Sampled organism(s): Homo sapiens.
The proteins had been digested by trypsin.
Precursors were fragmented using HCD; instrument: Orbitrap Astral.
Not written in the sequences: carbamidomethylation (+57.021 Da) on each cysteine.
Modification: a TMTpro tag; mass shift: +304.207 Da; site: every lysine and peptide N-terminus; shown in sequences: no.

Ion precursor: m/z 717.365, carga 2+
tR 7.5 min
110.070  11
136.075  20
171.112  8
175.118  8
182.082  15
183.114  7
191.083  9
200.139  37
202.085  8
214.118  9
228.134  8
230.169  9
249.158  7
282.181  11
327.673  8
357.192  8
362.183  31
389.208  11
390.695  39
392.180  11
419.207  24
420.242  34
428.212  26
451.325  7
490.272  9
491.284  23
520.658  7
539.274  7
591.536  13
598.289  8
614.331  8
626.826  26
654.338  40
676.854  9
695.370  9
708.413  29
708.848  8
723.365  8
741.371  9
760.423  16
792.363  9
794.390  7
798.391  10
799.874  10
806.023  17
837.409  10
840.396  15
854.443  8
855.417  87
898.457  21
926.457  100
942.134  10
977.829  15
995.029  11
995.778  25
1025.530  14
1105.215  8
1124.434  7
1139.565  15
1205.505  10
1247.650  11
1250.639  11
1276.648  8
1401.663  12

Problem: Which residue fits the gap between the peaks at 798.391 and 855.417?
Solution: Observed 57.026, residue mass 57.021, matched to glycine (G).

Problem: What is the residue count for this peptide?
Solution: The peptide has 11 residues.

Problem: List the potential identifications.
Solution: DAYSGGAVNLY
Est. probability: 99%
Lower-ranked matches: -

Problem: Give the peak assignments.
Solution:
- Imm-Y, 136.08
- y1, 182.08
- internal-GAV, 228.13
- y3-NH3, 392.18
- b1, 420.24
- b2, 491.28
- b3, 654.34
- prec-NH3++, 708.85
- b4-H2O, 723.37
- b4, 741.37
- b5, 798.39
- b6-H2O, 837.41
- b6, 855.42
- a7, 898.46
- b7, 926.46
- b8, 1025.53
- b9, 1139.57

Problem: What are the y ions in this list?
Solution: y1.

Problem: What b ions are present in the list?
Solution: b1, b2, b3, b4, b5, b6, b7, b8 and b9.

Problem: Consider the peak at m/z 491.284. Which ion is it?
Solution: The ion b2 gives the peak at m/z 491.284; it corresponds to the first 2 residues (DA), charge 1+.